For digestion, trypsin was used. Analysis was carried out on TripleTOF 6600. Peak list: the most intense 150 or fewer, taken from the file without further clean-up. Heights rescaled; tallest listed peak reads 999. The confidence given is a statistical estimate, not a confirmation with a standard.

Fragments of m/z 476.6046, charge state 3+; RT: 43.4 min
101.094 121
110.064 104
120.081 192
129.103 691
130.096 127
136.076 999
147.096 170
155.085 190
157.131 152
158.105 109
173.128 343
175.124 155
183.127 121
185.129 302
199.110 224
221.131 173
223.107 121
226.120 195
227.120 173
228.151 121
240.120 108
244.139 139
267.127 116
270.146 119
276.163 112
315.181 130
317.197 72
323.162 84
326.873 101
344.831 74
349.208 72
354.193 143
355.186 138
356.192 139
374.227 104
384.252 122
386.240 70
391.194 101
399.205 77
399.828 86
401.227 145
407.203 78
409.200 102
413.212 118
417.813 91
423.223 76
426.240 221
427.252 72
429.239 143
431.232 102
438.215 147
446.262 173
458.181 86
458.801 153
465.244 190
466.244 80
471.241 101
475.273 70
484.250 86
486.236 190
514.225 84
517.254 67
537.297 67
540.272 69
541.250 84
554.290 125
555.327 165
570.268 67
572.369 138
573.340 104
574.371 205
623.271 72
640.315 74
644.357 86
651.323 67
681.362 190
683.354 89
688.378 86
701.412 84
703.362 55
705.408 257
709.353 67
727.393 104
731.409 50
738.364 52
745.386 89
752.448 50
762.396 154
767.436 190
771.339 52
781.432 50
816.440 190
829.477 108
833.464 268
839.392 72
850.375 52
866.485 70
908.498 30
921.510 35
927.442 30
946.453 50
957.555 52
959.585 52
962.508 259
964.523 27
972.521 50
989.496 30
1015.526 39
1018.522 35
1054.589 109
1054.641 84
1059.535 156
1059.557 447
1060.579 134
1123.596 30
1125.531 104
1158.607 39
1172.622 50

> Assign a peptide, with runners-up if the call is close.
IAALPEQMKVTAR (prob. 0.99)

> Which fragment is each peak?
ion	m/z
a2	157.131
b2	185.129
y4-NH3	429.239
y5	574.371
y6-NH3	688.378
y6	705.408
y7-NH3	816.440
y7	833.464
y8	962.508
b9-H2O	964.523
y9	1059.557

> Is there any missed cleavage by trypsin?
1: after K9.

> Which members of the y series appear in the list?
y5, y6, y7, y8 and y9.

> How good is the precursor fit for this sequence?
The theoretical m/z is 476.6061, which gives an error of -3.3 ppm.